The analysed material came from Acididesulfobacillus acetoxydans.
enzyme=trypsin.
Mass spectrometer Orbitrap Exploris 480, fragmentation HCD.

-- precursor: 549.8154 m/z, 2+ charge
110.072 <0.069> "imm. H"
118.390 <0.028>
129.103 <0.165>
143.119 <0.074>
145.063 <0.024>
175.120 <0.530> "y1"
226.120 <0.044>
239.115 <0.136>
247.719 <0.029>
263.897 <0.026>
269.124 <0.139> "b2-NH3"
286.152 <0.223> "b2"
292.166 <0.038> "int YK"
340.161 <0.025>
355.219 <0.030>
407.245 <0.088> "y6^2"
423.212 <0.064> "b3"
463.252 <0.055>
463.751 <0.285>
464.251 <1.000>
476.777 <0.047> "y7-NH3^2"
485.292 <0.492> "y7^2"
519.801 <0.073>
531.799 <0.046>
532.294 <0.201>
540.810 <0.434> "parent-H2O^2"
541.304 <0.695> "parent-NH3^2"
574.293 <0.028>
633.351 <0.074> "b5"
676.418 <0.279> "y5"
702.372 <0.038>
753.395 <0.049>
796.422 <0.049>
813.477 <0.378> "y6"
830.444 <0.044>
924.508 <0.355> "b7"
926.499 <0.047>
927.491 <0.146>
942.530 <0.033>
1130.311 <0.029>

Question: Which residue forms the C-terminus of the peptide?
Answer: R, that is, arginine.

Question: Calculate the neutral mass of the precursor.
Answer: The calculation (m/z − 1.00728) × 2 returns 1097.616 Da.

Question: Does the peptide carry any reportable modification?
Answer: None to report.

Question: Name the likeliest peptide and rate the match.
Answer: ERHPIYKR (very strong)

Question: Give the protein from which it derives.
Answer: Small ribosomal subunit protein uS17 (rpsQ, A0A8S0X3J5), residues 30 to 37.

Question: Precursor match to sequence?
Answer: The expected m/z is 549.8120, making the error +6.2 ppm.

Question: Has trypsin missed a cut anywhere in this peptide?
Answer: 2, located after R2 and K7.